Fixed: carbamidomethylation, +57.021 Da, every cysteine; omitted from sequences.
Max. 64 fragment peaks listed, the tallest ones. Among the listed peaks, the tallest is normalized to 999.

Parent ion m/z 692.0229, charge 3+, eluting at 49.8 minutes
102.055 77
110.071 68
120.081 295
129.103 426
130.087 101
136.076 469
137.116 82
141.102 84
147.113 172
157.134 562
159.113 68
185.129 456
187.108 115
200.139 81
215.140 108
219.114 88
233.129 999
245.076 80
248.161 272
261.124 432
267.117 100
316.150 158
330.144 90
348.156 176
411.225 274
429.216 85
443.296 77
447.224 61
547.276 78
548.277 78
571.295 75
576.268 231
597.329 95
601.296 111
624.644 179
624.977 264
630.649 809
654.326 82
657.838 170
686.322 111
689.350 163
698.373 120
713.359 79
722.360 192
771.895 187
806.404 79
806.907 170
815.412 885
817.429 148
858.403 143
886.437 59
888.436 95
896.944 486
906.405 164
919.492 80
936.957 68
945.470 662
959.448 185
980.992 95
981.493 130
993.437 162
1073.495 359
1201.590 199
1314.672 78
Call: IAPYSVEIKNTCTSVYTK (0.99)
PTMs: only the fixed ones
Formula: C92H148N22O30S
Calculated mass: 2073.0452 Da
Mass error: +0.8 ppm
Source protein: DNA-dependent protein kinase catalytic subunit (PRKDC, P78527)
Species: Homo sapiens
Assignments: internal PY-CO = 233.129 | y14 2+ = 815.412 | y16 3+ = 630.649 | y16 2+ = 945.470 | a2 = 157.134 | y15 2+ = 896.944 | immonium Y = 136.076 | b2 = 185.129 | internal PY = 261.124 | y1-H2O = 129.103 | y9 = 1073.495 | y3 = 411.225 | y2 = 248.161 | internal PYSVE = 576.268 | y10 = 1201.590 | y12 2+ = 722.360 | y13 2+ = 771.895 | y8 = 959.448 | internal PYS = 348.156 | y1 = 147.113 | y11 2+ = 657.838 | internal PYSVEI = 689.350 | internal SVE = 316.150 | y7 = 858.403 | y17 2+ isotope = 981.493 | y6 = 698.373 | internal SV = 187.108 | y10 2+ = 601.296 | y1-NH3 = 130.087 | y15-NH3 2+ = 888.436 | y17 2+ = 980.992 | y5 = 597.329 | internal PYS-H2O = 330.144 | y17 3+ = 654.326 | y12-H2O 2+ = 713.359 | y14-H2O 2+ = 806.404 | y11 = 1314.672 | immonium E = 102.055 | internal SV-CO = 159.113 | y16-NH3 2+ = 936.957 | internal PYSV = 447.224

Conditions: The biological material was derived from Homo sapiens. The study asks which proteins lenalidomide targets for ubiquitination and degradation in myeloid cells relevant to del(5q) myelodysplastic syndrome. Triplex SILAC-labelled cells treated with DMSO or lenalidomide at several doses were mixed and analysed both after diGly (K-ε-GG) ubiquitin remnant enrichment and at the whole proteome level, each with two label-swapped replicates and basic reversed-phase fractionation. Experimental condition: extract: whole proteome; method: triplex SILAC (light/medium/heavy), basic reversed-phase fractionation, Q Exactive; silac mix: light DMSO, medium lenalidomide 1 uM, heavy lenalidomide 10 uM; fraction: 10. Protease used: trypsin. Acquired with HCD fragmentation.